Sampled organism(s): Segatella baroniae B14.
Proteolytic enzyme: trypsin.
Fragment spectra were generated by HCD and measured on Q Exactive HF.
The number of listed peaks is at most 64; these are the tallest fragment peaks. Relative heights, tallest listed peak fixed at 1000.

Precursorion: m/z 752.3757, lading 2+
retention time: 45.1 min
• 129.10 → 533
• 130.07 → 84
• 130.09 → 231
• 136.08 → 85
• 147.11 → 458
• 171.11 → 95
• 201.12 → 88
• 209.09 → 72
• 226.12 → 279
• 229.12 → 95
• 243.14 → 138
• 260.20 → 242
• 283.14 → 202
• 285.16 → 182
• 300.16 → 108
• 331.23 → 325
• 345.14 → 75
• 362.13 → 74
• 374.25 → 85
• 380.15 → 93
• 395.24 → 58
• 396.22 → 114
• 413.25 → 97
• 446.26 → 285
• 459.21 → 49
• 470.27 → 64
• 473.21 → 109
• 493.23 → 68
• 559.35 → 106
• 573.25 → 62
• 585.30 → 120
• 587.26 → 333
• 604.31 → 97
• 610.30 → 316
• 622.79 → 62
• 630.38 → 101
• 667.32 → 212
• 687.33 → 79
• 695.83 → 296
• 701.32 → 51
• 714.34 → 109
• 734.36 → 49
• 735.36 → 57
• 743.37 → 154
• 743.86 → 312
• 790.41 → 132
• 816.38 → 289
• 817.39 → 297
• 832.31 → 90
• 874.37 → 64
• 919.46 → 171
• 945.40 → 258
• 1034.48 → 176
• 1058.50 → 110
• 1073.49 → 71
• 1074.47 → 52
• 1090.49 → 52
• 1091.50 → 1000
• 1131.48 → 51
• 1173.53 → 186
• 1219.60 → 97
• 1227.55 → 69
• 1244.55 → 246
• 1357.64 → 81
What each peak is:
y(1)+ +K 147.11
y(2)+ +I 260.20
y(3)+ +A 331.23
y(4)+ +D 446.26
y(5)+ +I 559.35
y(6)+ +A 630.38
y(7)+ +C[+57.0215] 790.41
y(8)+ +E 919.46
y(9)+ +D 1034.48
y(10)+ +G 1091.50
y(11)+ +K 1219.60
y(11)++ 610.30
y(12)++ +N 667.32
y(13)++ +G 695.83
b(2)+ +LG 171.11
b(3)+ +N 285.16
b(4)+ +K 413.25
b(5)+ +G 470.27
b(6)+ +D 585.30
b(7)+ +E 714.34
b(8)+ +C[+57.0215] 874.37
b(9)+ +A 945.40
b(9)++ 473.21
b(11)+ +ID 1173.53
b(11)++ 587.26
b(12)+ +A 1244.55
b(12)++ 622.79
b(13)+ +I 1357.64
y(1)-H2O+ 129.10
y(1)-NH3+ 130.09
y(10)-H2O+ 1073.49
y(10)-NH3+ 1074.47
b(4)-H2O+ 395.24
b(4)-NH3+ 396.22
prec-H2O++ 743.37
prec-NH3++ 743.86
internal ID-CO 201.12
internal ID 229.12
internal NK 243.14
Best match: LGNKGDEC[+57.0215]AIDAIK
How sure: secure, 99%
Formula: C62H106N18O23S; Error: -2.0 ppm; Cleavages seen: 13 of 13; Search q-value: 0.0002; Protein: 6,7-dimethyl-8-ribityllumazine synthase (ribH, D8DTB2); Neutral mass: 1502.737 Da; Stretches of unproven order: none